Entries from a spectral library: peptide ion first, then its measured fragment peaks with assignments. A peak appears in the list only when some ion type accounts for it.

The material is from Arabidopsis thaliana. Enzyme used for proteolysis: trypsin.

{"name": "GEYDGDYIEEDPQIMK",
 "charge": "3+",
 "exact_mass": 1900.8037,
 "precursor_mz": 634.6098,
 "x": [147.1123, 159.0760, 185.0912, 187.0706, 213.0867, 226.1180, 243.1344, 278.1530, 279.0973, 288.0828, 308.6787, 336.1196, 339.2025, 341.1453, 350.1345, 391.2380, 451.1464, 465.1617, 616.3488, 619.1995, 637.2107, 731.3776, 772.2825, 782.2665, 800.2726, 860.4194, 913.3619, 971.4543, 989.4631, 1102.5504],
 "y": [0.167, 0.240, 0.100, 0.227, 0.114, 0.208, 0.087, 0.193, 0.116, 0.112, 0.139, 0.125, 0.108, 0.063, 0.076, 0.175, 0.231, 0.066, 1.000, 0.114, 0.181, 0.300, 0.069, 0.141, 0.256, 0.389, 0.077, 0.166, 0.638, 0.111],
 "ion": ["y1+", "a2+", "internal-DP-CO", "b2+", "internal-DP", "internal-PQ", "internal-IE", "y2+", "internal-YD", "internal-DGD", "y5++", "internal-YDG", "internal-PQI", "internal-DPQ", "b3+", "y3+", "internal-YDGD", "b4+", "y5+", "b6-H2O+", "b6+", "y6+", "a7+", "b7-H2O+", "b7+", "y7+", "b8+", "y8-H2O+", "y8+", "y9+"]}
Certainty: 0.99

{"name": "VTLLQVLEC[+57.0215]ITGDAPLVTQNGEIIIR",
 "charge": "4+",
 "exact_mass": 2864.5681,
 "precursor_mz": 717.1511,
 "x": [169.0965, 173.1278, 175.1183, 183.1482, 199.1798, 201.1225, 211.1430, 227.1740, 274.1029, 288.2028, 296.1960, 310.2114, 314.2065, 401.2864, 514.3710, 555.3495, 654.4103, 668.3934, 676.8994, 700.4301, 814.4753, 925.5011, 942.5295, 1026.5551, 1043.5796, 1142.6515, 1352.7780],
 "y": [0.287, 0.208, 0.499, 0.242, 0.273, 0.298, 0.378, 0.184, 0.230, 0.246, 0.286, 0.188, 0.185, 0.299, 0.308, 0.313, 0.314, 0.190, 0.362, 0.286, 0.596, 0.182, 0.368, 0.188, 1.000, 0.339, 0.281],
 "ion": ["internal-AP", "a2+", "y1+", "internal-PL-CO", "internal-LL-CO", "b2+", "internal-PL", "internal-LL", "internal-TGD", "y2+", "b3-H2O+", "internal-PLV", "b3+", "y3+", "y4+", "b5+", "b6+", "y12-NH3++", "y12++", "y6+", "y7+", "y8-NH3+", "y8+", "y9-NH3+", "y9+", "y10+", "y12+"]}
Certainty: 0.99

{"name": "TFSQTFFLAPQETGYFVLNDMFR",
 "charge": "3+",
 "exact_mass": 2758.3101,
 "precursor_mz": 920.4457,
 "x": [175.1181, 221.1273, 226.1175, 249.1225, 355.1605, 426.2005, 446.2025, 453.2265, 682.2963, 795.3802, 850.3959, 858.9047, 859.4124, 894.4432, 1025.5049, 1041.5143, 1204.5724, 1261.6023, 1362.6404, 1491.6932],
 "y": [0.833, 0.355, 0.679, 0.280, 0.685, 0.198, 0.284, 0.380, 0.659, 0.969, 0.195, 0.279, 0.480, 0.905, 0.301, 1.000, 0.442, 0.741, 0.552, 0.386],
 "ion": ["y1+", "a2+", "internal-PQ", "b2+", "internal-PQE", "internal-APQE", "b4-H2O+", "y3+", "y5+", "y6+", "y14-NH3++", "y14++", "y14++ isotope", "y7+", "b9-H2O+", "y8+", "y9+", "y10+", "y11+", "y12+"]}
Certainty: 0.99

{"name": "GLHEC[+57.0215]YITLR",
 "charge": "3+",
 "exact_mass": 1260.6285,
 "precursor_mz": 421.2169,
 "x": [158.0915, 175.1181, 187.1432, 215.1385, 267.1080, 288.2029, 290.1597, 308.1700, 389.2500, 437.2138, 502.3336, 569.2460, 597.2440, 732.3131, 760.3072],
 "y": [0.070, 0.461, 0.120, 0.081, 0.062, 0.135, 0.060, 0.122, 1.000, 0.113, 0.290, 0.057, 0.200, 0.091, 0.188],
 "ion": ["y1-NH3+", "y1+", "internal-IT-CO", "internal-IT", "internal-HE", "y2+", "b3-H2O+", "b3+", "y3+", "b4+", "y4+", "a5+", "b5+", "a6+", "b6+"]}
Certainty: 0.99

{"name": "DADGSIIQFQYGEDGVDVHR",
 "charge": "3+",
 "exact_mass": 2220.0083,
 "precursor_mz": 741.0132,
 "x": [159.0759, 175.1186, 187.0706, 242.1493, 276.1329, 302.0978, 312.1765, 373.1718, 411.2434, 428.1403, 446.1544, 526.2751, 541.2271, 682.3609, 711.3231, 766.8458, 797.3882, 831.8902, 926.4382, 983.4490, 1146.5144, 1257.5422, 1274.5704, 1421.6359],
 "y": [1.000, 0.530, 0.614, 0.450, 0.313, 0.225, 0.341, 0.209, 0.452, 0.366, 0.187, 0.193, 0.210, 0.672, 0.190, 0.297, 0.371, 0.214, 0.211, 0.896, 0.782, 0.201, 0.386, 0.379],
 "ion": ["a2+", "y1+", "b2+", "internal-IQ", "internal-QF", "b3+", "y2+", "internal-DGSI", "y3+", "b5-H2O+", "b5+", "y4+", "b6-H2O+", "y6+", "y12++", "y13-NH3++", "y7+", "y14++", "y8+", "y9+", "y10+", "y11-NH3+", "y11+", "y12+"]}
Certainty: 0.99